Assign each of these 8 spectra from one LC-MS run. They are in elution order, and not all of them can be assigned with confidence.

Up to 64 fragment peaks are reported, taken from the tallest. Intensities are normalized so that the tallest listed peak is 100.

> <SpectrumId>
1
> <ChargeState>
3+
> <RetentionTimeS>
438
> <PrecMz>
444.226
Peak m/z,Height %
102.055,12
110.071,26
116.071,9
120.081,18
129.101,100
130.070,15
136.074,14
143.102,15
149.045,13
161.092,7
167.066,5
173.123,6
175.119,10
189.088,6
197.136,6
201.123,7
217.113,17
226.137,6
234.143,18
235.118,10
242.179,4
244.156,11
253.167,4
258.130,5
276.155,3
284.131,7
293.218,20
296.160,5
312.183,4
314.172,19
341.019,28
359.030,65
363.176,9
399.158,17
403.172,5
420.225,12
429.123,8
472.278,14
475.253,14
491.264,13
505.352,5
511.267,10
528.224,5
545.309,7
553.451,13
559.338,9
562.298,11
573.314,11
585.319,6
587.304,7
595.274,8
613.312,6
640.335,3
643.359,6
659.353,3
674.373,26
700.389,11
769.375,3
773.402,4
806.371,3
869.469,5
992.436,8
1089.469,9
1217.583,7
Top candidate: LKPGEDEAAWSK, very likely
Precursor neutral mass: 1329.656 Da; Cleavage: one end was not made by the enzyme
Peak annotations:
- 102.055: imm E
- 129.101: y1-H2O
- 234.143: y2
- 420.225: y3
- 491.264: y4
- 562.298: y5
- 640.335: b6
- 769.375: b7
- 806.371: y7
- 992.436: y9
- 1217.583: y11

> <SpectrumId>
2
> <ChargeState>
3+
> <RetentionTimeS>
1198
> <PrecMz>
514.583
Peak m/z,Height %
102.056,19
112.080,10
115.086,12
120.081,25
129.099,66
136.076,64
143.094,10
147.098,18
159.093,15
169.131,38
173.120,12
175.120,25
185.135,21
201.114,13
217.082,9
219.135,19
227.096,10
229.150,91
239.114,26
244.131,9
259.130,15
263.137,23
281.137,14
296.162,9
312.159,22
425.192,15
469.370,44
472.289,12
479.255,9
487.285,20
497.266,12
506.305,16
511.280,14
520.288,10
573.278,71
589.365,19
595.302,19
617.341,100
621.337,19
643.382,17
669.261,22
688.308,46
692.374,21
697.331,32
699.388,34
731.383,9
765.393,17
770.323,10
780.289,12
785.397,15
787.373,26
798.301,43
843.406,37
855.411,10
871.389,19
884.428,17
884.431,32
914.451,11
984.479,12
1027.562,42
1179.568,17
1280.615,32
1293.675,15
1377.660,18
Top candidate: YPTDEDKADAIFR picked at isotope +1, very likely
Precursor neutral mass: 1540.727 Da (M+1 peak)
Peak annotations:
- 102.056: imm E
- 120.081: imm F
- 136.076: imm Y
- 175.120: y1
- 425.192: b7++
- 506.305: y4
- 621.337: y5
- 692.374: y6
- 1179.568: y10
- 1280.615: y11
- 1377.660: y12

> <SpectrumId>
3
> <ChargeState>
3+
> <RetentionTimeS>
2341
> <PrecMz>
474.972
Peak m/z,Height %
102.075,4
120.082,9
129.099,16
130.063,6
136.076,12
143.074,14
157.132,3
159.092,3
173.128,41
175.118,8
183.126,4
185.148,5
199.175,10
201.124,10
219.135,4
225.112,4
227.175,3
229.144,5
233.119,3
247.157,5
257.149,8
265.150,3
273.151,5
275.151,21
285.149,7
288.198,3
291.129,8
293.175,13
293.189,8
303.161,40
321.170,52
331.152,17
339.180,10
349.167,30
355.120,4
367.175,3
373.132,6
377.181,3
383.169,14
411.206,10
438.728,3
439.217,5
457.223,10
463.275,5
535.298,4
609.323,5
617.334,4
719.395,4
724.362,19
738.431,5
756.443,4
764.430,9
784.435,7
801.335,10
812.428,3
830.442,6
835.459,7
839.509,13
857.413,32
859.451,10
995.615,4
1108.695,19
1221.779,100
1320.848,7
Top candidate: TVILRPGVLLGQR picked at isotope +1, very likely
Precursor neutral mass: 1421.894 Da (M+1 peak)
Peak annotations:
- 173.128: a2
- 175.118: y1
- 201.124: b2
- 839.509: y8
- 995.615: y9
- 1108.695: y10
- 1221.779: y11
- 1320.848: y12

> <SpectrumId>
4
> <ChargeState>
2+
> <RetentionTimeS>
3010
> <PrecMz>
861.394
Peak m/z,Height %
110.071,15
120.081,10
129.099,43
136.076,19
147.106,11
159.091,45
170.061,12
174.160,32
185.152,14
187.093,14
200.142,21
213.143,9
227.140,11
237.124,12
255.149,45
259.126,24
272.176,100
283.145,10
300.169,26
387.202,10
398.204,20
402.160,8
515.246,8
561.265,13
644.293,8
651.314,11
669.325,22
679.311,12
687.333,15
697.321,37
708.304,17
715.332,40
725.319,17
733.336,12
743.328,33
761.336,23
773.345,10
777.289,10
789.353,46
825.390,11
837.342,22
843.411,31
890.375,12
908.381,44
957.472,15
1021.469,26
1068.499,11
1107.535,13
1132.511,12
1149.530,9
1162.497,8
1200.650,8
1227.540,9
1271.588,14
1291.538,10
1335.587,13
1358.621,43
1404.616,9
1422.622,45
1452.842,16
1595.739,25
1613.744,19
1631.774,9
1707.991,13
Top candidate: WLSGEQLAEM[+15.9949]YHEL, near certain
Precursor neutral mass: 1720.773 Da; Cleavage: one end was not made by the enzyme
Peak annotations:
- 110.071: imm H
- 136.076: imm Y
- 159.091: imm W
- 272.176: a2
- 300.169: b2
- 387.202: b3
- 398.204: y3
- 402.160: internal SGEQ
- 561.265: y4
- 708.304: y5
- 773.345: y6-CH4SO
- 837.342: y6
- 890.375: y7-H2O
- 908.381: y7
- 957.472: y8-CH4SO
- 1021.469: y8
- 1132.511: y9-NH3
- 1149.530: y9
- 1271.588: y11-CH4SO
- 1335.587: y11
- 1358.621: y12-CH4SO
- 1404.616: y12-H2O
- 1422.622: y12

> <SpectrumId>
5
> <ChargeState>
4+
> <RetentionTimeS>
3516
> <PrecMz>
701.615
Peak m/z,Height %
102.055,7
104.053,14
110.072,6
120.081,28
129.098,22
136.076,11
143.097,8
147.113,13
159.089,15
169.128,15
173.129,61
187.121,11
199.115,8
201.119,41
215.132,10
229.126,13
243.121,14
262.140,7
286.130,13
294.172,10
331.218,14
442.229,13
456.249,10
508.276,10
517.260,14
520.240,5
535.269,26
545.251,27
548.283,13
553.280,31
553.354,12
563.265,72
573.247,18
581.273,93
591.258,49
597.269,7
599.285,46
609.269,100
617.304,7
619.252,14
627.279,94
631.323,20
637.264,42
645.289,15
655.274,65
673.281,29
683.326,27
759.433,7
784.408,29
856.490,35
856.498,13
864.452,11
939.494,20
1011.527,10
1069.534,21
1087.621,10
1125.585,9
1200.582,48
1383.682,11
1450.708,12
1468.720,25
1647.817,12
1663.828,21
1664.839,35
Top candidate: LDGIVANAGVLDPVEDVNNIHVSQWK picked at isotope +1, likely or LDGIVAN[+0.9840]AGVLDPVEDVNNIHVSQWK, long shot
Precursor neutral mass: 2802.431 Da (M+1 peak)
Peak annotations, taking the likeliest candidate:
- 102.055: imm E
- 110.072: imm H
- 147.113: y1
- 159.089: imm W
- 262.140: y6+++
- 548.283: y4
- 784.408: y6
- 1011.527: y8
- 1125.585: y9
- 1450.708: y12-H2O
- 1468.720: y12
- 1647.817: y14-NH3
- 1664.839: y14

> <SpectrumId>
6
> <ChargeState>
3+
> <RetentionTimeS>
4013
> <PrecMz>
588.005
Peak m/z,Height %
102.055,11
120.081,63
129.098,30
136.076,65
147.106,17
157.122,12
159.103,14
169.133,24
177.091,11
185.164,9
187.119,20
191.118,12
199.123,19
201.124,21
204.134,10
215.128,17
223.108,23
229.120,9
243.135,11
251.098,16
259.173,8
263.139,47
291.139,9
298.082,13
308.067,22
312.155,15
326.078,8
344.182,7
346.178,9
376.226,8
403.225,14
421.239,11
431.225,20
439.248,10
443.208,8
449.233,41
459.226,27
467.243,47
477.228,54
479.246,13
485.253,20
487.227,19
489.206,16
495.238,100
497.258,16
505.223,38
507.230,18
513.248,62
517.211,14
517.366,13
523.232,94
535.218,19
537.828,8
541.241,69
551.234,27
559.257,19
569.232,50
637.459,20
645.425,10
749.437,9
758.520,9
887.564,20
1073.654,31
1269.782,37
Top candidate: YSLEPVSVELSKLLGK, very likely
Precursor neutral mass: 1760.993 Da
Peak annotations:
- 102.055: imm E
- 136.076: imm Y
- 204.134: y2
- 223.108: a2
- 251.098: b2
- 346.178: b3-H2O
- 645.425: y6
- 758.520: y7
- 887.564: y8
- 1073.654: y10
- 1269.782: y12

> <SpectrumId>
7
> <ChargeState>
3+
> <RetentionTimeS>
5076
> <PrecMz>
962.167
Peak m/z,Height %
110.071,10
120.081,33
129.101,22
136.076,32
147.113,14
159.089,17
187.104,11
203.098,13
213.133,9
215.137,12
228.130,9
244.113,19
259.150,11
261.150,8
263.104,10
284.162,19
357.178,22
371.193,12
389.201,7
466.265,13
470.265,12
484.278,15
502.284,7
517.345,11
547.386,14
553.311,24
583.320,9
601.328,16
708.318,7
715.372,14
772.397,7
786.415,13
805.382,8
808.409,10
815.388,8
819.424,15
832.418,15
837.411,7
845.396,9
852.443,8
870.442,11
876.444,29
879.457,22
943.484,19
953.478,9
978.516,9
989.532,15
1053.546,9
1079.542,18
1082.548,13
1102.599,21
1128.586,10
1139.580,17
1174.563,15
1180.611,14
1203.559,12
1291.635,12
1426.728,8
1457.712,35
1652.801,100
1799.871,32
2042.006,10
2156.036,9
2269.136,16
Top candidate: TTVSLILNELFPETWGHIQNDNITK picked at isotope +1, near certain
Precursor neutral mass: 2883.479 Da (M+1 peak)
Peak annotations:
- 110.071: imm H
- 120.081: imm F
- 129.101: y1-H2O
- 147.113: y1
- 284.162: b3-H2O
- 357.178: internal LNE
- 371.193: b4-H2O
- 389.201: b4
- 484.278: b5-H2O
- 502.284: b5
- 815.388: y7-NH3
- 832.418: y7
- 1082.548: y9
- 1139.580: y10
- 1426.728: y12
- 1652.801: y14
- 1799.871: y15
- 2042.006: y17
- 2156.036: y18
- 2269.136: y19

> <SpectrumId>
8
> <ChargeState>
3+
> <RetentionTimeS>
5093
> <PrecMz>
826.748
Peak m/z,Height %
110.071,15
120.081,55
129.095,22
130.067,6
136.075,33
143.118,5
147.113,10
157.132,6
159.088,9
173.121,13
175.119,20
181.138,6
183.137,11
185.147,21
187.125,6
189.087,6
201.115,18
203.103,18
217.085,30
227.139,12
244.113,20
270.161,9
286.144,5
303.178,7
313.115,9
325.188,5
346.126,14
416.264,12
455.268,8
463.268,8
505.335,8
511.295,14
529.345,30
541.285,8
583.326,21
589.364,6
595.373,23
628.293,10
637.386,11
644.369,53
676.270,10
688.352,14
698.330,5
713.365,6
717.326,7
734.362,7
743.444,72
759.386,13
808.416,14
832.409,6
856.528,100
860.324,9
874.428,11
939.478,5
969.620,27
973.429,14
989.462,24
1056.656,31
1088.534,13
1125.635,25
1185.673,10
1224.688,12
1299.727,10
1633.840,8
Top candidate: TDEPTSDNLGFNESIIVDLLQR picked at isotope +2, near certain
Precursor neutral mass: 2477.222 Da (M+2 peak)
Peak annotations:
- 120.081: imm F
- 175.119: y1
- 189.087: a2
- 217.085: b2
- 303.178: y2
- 346.126: b3
- 416.264: y3
- 529.345: y4
- 628.293: internal PTSDNL
- 644.369: y5
- 743.444: y6
- 856.528: y7
- 860.324: b8
- 969.620: y8
- 973.429: b9
- 1056.656: y9
- 1185.673: y10
- 1299.727: y11

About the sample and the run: Peptides were produced with trypsin as the protease.